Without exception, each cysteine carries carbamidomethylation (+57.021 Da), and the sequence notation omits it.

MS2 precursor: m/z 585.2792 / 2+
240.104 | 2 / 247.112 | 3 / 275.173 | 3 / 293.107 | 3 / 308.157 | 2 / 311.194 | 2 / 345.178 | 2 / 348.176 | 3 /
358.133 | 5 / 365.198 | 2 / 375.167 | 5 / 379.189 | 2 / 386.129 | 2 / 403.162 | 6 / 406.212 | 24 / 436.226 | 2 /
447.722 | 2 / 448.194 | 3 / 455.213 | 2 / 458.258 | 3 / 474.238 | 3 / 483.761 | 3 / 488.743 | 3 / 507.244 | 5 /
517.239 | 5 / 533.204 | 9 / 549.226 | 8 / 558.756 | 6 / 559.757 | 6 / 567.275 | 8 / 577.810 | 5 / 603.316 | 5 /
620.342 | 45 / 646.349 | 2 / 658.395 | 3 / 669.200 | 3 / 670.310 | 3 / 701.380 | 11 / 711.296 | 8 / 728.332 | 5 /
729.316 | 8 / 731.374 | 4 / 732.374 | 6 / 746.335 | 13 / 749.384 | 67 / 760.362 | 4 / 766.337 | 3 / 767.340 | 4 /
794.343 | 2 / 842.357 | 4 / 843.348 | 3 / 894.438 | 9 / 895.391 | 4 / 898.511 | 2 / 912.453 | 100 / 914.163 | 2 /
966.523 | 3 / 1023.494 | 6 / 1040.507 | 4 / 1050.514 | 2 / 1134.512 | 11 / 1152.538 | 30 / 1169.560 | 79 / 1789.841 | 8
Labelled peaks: 275.173 y2, 406.212 y3, 620.342 y4, 749.384 y5, 912.453 y6, 1040.507 y7, 895.391 b6, 448.194 b6^2, 603.316 y4-NH3, 731.374 y5-H2O, 732.374 y5-NH3, 894.438 y6-H2O, 447.722 y6-H2O^2, 1023.494 y7-NH3, 403.162 b3-H2O, 746.335 b5-H2O, 474.238 int(K(+86.04)MQ), 507.244 int(YEK(+86.04))
Candidate: EQYEK(+86.04)MQK (confidence 90%)
Molecular formula: C50H80N12O18S | Precursor mass error: +0.4 ppm | Matched intensity: 51% | Cleavages seen: 6 of 7 | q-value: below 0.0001 | Protein: Glutathione S-transferase A4 (Gsta4, P24472) | Protein positions: 39-46 | Organism: Mus musculus | Observed mass: 1168.544 Da | Residues the ladder does not order: Q7-K8

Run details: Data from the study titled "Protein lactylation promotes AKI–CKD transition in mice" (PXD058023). The sample under study is from Mus musculus. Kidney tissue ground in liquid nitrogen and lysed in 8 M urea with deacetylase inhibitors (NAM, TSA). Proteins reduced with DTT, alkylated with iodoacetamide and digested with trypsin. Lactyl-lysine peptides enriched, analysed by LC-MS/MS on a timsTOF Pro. Proteins were cut into peptides with trypsin. Recorded on timsTOF Pro. Peaks come from MaxQuant's processed lists, in which most multiply charged fragments are given as 1+.